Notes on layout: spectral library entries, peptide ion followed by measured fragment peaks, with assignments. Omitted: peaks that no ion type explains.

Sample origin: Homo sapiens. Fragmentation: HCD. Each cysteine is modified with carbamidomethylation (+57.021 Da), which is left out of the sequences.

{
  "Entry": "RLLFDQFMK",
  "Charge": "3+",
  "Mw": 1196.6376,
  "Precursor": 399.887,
  "peak_list": [[112.087, 2, "Imm-R-NH3"], [120.081, 100, "Imm-F"], [129.102, 9, "y_1-H2O"], [130.086, 13, "y_1-NH3"], [147.113, 20, "y_1"], [235.108, 2, "internal FD-CO"], [242.197, 14, "a_2"], [244.093, 14, "internal DQ"], [248.139, 2, "internal QF-CO"], [251.121, 5, "internal FM-CO"], [253.165, 2, "b_2-NH3"], [260.141, 2, "y_2-H2O"], [263.102, 9, "internal FD"], [270.192, 36, "b_2"], [276.133, 2, "internal QF"], [278.153, 18, "y_2"], [279.116, 1, "internal FM"], [355.281, 37, "a_3"], [365.266, 3, "b_3-H2O"], [366.251, 2, "b_3-NH3"], [383.276, 99, "b_3"], [391.160, 11, "internal FDQ"], [407.174, 2, "internal QFM"], [425.221, 16, "y_3"], [502.350, 11, "a_4"], [530.345, 20, "b_4"], [535.269, 6, "y_4-H2O"], [536.254, 20, "y_4-NH3"], [553.280, 10, "y_4"], [628.347, 1, "b_5-NH3"], [645.372, 17, "b_5"], [650.296, 1, "y_5-H2O"], [651.283, 5, "y_5-NH3"], [668.306, 21, "y_5"], [755.419, 1, "b_6-H2O"], [773.427, 6, "b_6"], [797.368, 1, "y_6-H2O"], [815.373, 5, "y_6"], [892.509, 2, "a_7"], [920.502, 2, "b_7"]]
}
Posterior probability: 0.99

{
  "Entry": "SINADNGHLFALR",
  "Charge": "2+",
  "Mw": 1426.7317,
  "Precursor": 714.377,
  "peak_list": [[110.072, 21, "Imm-H"], [120.082, 100, "Imm-F"], [158.094, 8, "y_1-NH3"], [173.129, 57, "a_2"], [175.120, 47, "y_1"], [201.125, 23, "b_2"], [301.118, 8, "internal NAD"], [315.168, 8, "b_3"], [359.243, 17, "y_3"], [464.263, 6, "y_8^2"], [506.310, 32, "y_4"], [557.300, 8, "y_10^2"], [614.320, 37, "y_11^2"], [619.397, 16, "y_5"], [705.385, 10, "precursor-H2O^2"], [705.871, 23, "precursor-NH3^2"], [756.452, 7, "y_6"], [813.474, 16, "y_7"], [927.529, 27, "y_8"], [1042.548, 31, "y_9"], [1095.560, 17, "y_10-H2O"], [1113.589, 28, "y_10"], [1227.636, 22, "y_11"]]
}
Posterior probability: 0.99

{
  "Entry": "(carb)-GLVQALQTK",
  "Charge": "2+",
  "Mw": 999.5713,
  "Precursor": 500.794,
  "peak_list": [[101.035, 3, "b_1"], [101.071, 11, "Imm-Q"], [129.102, 27, "y_1-H2O"], [130.086, 13, "y_1-NH3"], [147.112, 20, "y_1"], [157.133, 2, "internal AL-CO"], [185.128, 7, "internal AL"], [185.164, 11, "internal LV-CO"], [186.123, 21, "a_2"], [200.103, 4, "internal QA"], [200.140, 4, "internal VQ-CO"], [212.101, 6, "internal QT-H2O"], [213.159, 4, "internal LV"], [214.118, 100, "b_2"], [228.134, 20, "internal VQ"], [230.112, 5, "internal QT"], [230.149, 6, "y_2-H2O"], [242.150, 10, "internal LQ"], [248.160, 28, "y_2"], [285.191, 10, "a_3"], [299.170, 8, "internal VQA"], [313.187, 32, "b_3"], [335.697, 7, "y_6-H2O^2"], [341.219, 3, "internal LVQ"], [358.207, 13, "y_3-H2O"], [359.190, 16, "y_3-NH3"], [376.219, 12, "y_3"], [423.235, 4, "b_4-H2O"], [441.245, 6, "b_4"], [489.303, 16, "y_4"], [512.280, 4, "b_5"], [560.339, 35, "y_5"], [670.388, 12, "y_6-H2O"], [671.373, 37, "y_6-NH3"], [688.397, 34, "y_6"], [770.441, 4, "y_7-NH3"], [787.466, 17, "y_7"]]
}
Posterior probability: 0.99